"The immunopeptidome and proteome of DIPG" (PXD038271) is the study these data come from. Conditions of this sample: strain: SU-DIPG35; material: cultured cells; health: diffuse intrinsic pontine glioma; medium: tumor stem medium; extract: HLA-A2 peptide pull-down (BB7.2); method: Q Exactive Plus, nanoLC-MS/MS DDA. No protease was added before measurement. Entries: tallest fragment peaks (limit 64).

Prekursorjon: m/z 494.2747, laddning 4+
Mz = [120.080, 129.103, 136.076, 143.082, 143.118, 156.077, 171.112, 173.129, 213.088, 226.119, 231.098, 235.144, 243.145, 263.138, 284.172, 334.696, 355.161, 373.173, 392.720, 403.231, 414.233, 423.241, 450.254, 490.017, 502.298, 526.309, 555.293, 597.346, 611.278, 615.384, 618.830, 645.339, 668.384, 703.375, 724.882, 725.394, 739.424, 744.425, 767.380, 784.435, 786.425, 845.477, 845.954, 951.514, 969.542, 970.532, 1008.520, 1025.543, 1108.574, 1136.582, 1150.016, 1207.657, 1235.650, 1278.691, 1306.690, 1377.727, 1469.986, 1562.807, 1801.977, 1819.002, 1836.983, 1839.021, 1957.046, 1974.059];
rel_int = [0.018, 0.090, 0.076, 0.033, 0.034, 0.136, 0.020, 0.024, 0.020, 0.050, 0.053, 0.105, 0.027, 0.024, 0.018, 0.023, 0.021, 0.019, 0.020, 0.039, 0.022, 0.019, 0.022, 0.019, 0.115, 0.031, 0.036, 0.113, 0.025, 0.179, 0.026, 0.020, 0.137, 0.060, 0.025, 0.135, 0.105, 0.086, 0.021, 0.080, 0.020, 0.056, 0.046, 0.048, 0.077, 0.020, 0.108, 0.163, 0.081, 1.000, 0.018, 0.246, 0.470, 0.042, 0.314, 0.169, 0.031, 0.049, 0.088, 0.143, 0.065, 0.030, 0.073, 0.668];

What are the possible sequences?
(pyro)-QRDLDRIAGQVAAANKKH
Conf.: 99%

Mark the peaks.
1136.582 b(10) | 1974.059 precursor | 1235.650 b(11) | 1306.690 b(12) | 1207.657 a(11) | 1377.727 b(13) | 1819.002 b(17) | 668.384 y(6) | 156.077 y(1) | 597.346 y(5) | 1008.520 b(9) | 739.424 y(7) | 1801.977 b(17)-NH3 | 1562.807 b(15) | 845.954 b(16)(2+) | 1278.691 a(12) | 403.231 y(12)(3+) | 143.118 internal-VA-CO | 143.082 internal-AA | 526.309 y(4) | 243.145 internal-NK | 611.278 b(5) | 724.882 b(14)(2+) | 334.696 y(6)(2+) | 767.380 b(6) | 171.112 internal-VA | 645.339 b(12)-NH3(2+) | 490.017 precursor-NH3(4+) | 284.172 y(2)

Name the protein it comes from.
Small ribosomal subunit protein eS19 (RPS19, P39019), residues 128 to 145.